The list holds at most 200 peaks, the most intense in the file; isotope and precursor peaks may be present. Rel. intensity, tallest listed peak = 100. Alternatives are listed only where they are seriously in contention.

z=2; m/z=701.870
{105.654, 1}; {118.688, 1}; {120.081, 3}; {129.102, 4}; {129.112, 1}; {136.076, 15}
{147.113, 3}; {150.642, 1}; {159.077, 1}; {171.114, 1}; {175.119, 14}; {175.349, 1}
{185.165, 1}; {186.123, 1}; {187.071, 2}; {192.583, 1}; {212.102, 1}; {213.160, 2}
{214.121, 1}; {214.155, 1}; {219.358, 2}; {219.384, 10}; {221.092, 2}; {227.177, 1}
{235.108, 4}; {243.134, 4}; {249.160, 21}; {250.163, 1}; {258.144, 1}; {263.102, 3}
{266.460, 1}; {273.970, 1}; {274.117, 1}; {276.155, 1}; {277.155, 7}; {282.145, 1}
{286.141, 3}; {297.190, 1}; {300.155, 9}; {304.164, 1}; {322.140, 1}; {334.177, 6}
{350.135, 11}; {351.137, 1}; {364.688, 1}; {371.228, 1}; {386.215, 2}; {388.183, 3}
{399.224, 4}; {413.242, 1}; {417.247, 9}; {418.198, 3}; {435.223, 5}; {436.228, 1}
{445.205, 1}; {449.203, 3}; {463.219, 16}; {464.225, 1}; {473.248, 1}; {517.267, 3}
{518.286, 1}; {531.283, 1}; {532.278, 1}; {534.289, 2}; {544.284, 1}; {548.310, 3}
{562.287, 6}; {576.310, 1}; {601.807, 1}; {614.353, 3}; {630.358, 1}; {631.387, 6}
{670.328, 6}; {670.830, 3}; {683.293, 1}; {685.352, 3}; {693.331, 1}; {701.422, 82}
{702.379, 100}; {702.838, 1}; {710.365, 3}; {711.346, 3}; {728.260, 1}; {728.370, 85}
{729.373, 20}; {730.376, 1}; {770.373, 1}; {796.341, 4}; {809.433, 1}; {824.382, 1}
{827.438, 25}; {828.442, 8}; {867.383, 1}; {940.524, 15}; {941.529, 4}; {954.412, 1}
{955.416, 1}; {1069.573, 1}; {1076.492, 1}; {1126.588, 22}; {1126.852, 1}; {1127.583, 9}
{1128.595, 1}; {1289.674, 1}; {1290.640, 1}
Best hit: IYGEIVPSASPNR, secure
Modifications: none | Monoisotopic mass: 1401.7252 Da | Share of listed intensity explained: 53% | Cleavages seen: 9 of 12 | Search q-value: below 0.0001 | From protein: Succinate-semialdehyde dehydrogenase (Ssadh, Q9VBP6) | Protein's organism: Drosophila melanogaster | Precursor neutral mass: 1401.725 Da
What each peak is: imm(Y) (136.076), internal SA (159.077), y1 (175.119), internal IV-CO (185.165), internal GE (187.071), internal PN (212.102), internal IV (213.160), internal YG (221.092), internal EI (243.134), a2 (249.160), a2 isotope (250.163), b2 (277.155), internal GEI-H2O (282.145), internal GEI (300.155), b3 (334.177), internal YGE (350.135), internal YGE isotope (351.137), y7++ (364.688), y3 (386.215), internal GEIV (399.224), a4 (435.223), a4 isotope (436.228), b4-H2O (445.205), b4 (463.219), b4 isotope (464.225), y4 (473.248), y5 (544.284), a5 (548.310), b5 (576.310), y7-H2O (710.365), y7-NH3 (711.346), y7 (728.370), y7 isotope (729.373), y7 2nd isotope (730.376), y8-H2O (809.433), y8 (827.438), y8 isotope (828.442), y9 (940.524), y9 isotope (941.529), y10 (1069.573), y11 (1126.588), y11 isotope (1127.583), y11 2nd isotope (1128.595)

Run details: Biological source: Drosophila melanogaster. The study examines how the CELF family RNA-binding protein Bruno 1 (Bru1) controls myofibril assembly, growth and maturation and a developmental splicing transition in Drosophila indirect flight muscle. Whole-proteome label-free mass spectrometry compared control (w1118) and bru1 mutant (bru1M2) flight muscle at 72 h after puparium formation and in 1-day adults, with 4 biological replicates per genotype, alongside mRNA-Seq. Conditions of this sample: material: flight muscle. The digesting enzyme was trypsin. Fragment spectra were generated by HCD and measured on Q Exactive HF.